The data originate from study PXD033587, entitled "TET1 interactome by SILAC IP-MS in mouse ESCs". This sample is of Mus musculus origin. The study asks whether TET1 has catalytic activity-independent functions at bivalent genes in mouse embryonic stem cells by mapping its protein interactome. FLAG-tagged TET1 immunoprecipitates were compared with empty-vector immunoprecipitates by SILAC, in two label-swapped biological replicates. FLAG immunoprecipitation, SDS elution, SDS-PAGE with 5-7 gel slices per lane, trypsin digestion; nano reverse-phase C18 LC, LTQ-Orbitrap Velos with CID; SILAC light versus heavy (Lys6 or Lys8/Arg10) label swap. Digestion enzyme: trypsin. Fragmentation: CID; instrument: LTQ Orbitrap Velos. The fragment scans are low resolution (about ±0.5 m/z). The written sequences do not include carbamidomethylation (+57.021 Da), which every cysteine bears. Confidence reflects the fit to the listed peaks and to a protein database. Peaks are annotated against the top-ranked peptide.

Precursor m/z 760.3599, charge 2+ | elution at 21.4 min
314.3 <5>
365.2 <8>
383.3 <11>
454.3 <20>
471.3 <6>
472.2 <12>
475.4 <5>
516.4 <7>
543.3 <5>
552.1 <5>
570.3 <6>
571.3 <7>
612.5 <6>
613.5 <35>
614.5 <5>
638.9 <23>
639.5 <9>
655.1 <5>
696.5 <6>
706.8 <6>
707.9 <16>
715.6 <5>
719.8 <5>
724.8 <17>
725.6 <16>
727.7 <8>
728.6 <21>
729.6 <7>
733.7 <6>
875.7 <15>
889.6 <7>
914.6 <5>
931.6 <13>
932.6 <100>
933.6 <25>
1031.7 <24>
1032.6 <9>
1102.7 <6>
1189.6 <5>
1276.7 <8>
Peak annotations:
m/z 613.5: y4
m/z 728.6: y5 +D
m/z 875.7: y6 +F
m/z 932.6: y7 +G
m/z 1031.7: y8 +V
m/z 516.4: y8 2+
m/z 1102.7: y9 +A
m/z 552.1: y9 2+
m/z 1276.7: y11 +SS
m/z 638.9: y11 2+
m/z 696.5: y12 2+ +D
m/z 914.6: y7-H2O
m/z 471.3: b5-H2O
m/z 472.2: b5-NH3
m/z 570.3: b6-H2O
m/z 571.3: b6-NH3
m/z 889.6: b9-H2O
m/z 614.5: y4 isotope
m/z 729.6: y5 isotope
m/z 933.6: y7 isotope
m/z 1032.6: y8 isotope
Proposed sequence: QDSSAVGFDYK[Label:13C(6)15N(2)]ER[Label:13C(6)15N(4)]
Probability correct: 0.99
Alternative assignments: none found
Modified residues: a heavy SILAC label on K11 and a heavy SILAC label on R13; Matched intensity: 67%; Bonds covered: 8 of 12